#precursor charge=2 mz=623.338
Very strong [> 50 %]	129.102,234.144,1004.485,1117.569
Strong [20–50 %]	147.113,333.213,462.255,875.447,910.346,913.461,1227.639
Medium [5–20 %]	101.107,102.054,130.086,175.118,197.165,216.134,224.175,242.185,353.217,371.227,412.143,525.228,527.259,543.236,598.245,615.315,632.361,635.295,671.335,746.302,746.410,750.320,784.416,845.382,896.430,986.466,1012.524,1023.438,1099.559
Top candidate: KLEENGIEVSK 0.99
PTMs: none | Formula: C53H92N14O20 | Theoretical neutral mass: 1244.6612 Da | Matched intensity: 78% | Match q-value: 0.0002 | Precursor neutral mass: 1244.661 Da
Fragment assignments: {"101.11": "a1", "102.05": "immonium E", "129.10": "y1-H2O", "130.09": "y1-NH3", "147.11": "y1", "216.13": "y2-H2O", "224.18": "b2-H2O", "234.14": "y2", "242.19": "b2", "333.21": "y3", "353.22": "b3-H2O", "371.23": "b3", "462.26": "y4", "632.36": "y6", "671.34": "b6", "746.41": "y7", "784.42": "b7", "875.45": "y8", "896.43": "b8-NH3", "913.46": "b8", "986.47": "y9-H2O", "1004.49": "y9", "1012.52": "b9", "1099.56": "b10", "1117.57": "y10"}

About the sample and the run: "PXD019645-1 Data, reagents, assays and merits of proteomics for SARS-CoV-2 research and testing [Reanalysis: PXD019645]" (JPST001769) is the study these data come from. Protease: trypsin. Mass spectrometer used: Orbitrap Fusion Lumos.